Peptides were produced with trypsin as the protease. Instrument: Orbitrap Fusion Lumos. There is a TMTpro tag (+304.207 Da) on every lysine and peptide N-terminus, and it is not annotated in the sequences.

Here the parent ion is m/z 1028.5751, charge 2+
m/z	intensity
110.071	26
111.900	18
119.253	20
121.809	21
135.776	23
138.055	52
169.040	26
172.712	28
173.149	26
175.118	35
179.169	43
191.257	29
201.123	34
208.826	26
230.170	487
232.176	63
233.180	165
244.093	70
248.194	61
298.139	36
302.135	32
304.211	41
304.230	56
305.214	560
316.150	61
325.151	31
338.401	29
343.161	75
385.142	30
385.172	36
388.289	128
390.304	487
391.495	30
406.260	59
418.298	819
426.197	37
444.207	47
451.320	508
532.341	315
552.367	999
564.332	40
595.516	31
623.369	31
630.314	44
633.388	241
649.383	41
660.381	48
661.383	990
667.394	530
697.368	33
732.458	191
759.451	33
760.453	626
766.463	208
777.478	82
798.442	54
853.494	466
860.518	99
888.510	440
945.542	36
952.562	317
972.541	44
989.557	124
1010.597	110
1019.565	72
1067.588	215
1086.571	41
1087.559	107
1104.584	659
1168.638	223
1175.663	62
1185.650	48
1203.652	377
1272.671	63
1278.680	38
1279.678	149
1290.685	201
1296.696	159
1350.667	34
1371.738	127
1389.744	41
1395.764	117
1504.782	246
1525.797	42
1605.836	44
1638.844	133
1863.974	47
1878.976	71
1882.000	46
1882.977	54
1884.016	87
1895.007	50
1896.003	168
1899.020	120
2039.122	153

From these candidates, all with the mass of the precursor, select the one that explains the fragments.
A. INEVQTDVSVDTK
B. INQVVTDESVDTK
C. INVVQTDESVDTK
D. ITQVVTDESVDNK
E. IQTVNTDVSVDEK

A
Matched b and y ions stand at 23 for A, 13 for B, 13 for C, 4 for D and 6 for E.

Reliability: 99%
Fragment assignments:
y1 +K 451.32
y2 +T 552.37
y3 +D 667.39
y4 +V 766.46
y5 +S 853.49
y6 +V 952.56
y7 +D 1067.59
y8 +T 1168.64
y9 +Q 1296.70
y10 +V 1395.76
y12 +NE 1638.84
b1 +I 418.30
b2 +N 532.34
b3 +E 661.38
b4 +V 760.45
b5 +Q 888.51
b6 +T 989.56
b7 +D 1104.58
b8 +V 1203.65
b9 +S 1290.69
b10 +V 1389.74
b11 +D 1504.78
b12 +T 1605.84
y3-H2O 649.38
y9-H2O 1278.68
y9-NH3 1279.68
b7-H2O 1086.57
b7-NH3 1087.56
b8-H2O 1185.65
b9-H2O 1272.67
b10-H2O 1371.74
a1 390.30
a3 633.39
a4 732.46
a5 860.52
a8 1175.66
precursor-H2O 2+ 1019.57
int NE 244.09
int TDV-H2O 298.14
int DVS 302.14
int TDV 316.15
int NEV-H2O 325.15
int NEV 343.16
int VQTD 444.21
intact tag 305.21